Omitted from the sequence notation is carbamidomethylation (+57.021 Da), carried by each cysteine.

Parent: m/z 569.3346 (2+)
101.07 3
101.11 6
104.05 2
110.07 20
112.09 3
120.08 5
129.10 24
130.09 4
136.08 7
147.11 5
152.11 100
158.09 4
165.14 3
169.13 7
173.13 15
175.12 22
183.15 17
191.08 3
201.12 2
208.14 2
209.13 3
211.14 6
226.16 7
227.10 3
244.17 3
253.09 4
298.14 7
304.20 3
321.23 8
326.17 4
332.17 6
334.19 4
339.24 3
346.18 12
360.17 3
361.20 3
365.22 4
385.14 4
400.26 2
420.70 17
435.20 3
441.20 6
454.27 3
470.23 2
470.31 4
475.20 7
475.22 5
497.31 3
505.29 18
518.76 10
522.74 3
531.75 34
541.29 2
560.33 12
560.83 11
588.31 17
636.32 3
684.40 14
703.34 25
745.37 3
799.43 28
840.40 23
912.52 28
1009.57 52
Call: KPLDDVK(cr)VR
Chance of being right: 99%
Modified residues: crotonylation on K7
Precursor mass error: -0.6 ppm
Share of listed intensity explained: 35%
Organism: Escherichia coli
Measured neutral mass: 1136.655 Da
Residues the ladder does not order: D5-V6, K7-V8
Fragment matches:
101.07 3 ?
101.11 6 a1
104.05 2 ?
110.07 20 ?
112.09 3 imm R-NH3
120.08 5 ?
129.10 24 ?
130.09 4 ?
136.08 7 ?
147.11 5 ?
152.11 100 ?
158.09 4 y1-NH3
165.14 3 ?
169.13 7 ?
173.13 15 ?
175.12 22 y1
183.15 17 ?
191.08 3 ?
201.12 2 ?
208.14 2 b2-H2O
209.13 3 b2-NH3
211.14 6 ?
226.16 7 b2
227.10 3 ?
244.17 3 ?
253.09 4 ?
298.14 7 ?
304.20 3 ?
321.23 8 b3-H2O
326.17 4 b6-NH3++
332.17 6 ?
334.19 4 ?
339.24 3 b3
346.18 12 ?
360.17 3 ?
361.20 3 ?
365.22 4 ?
385.14 4 ?
400.26 2 ?
420.70 17 ?
435.20 3 ?
441.20 6 int PLDD
454.27 3 b4
470.23 2 ?
470.31 4 y3
475.20 7 ?
475.22 5 ?
497.31 3 ?
505.29 18 y8++
518.76 10 ?
522.74 3 ?
531.75 34 ?
541.29 2 ?
560.33 12 precursor-H2O++
560.83 11 precursor-NH3++
588.31 17 ?
636.32 3 ?
684.40 14 y5
703.34 25 ?
745.37 3 ?
799.43 28 y6
840.40 23 ?
912.52 28 y7
1009.57 52 y8

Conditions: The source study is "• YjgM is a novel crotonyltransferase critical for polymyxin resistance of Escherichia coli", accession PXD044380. Species: Escherichia coli. Protease: trypsin. How were the spectra acquired? On Q Exactive, using HCD.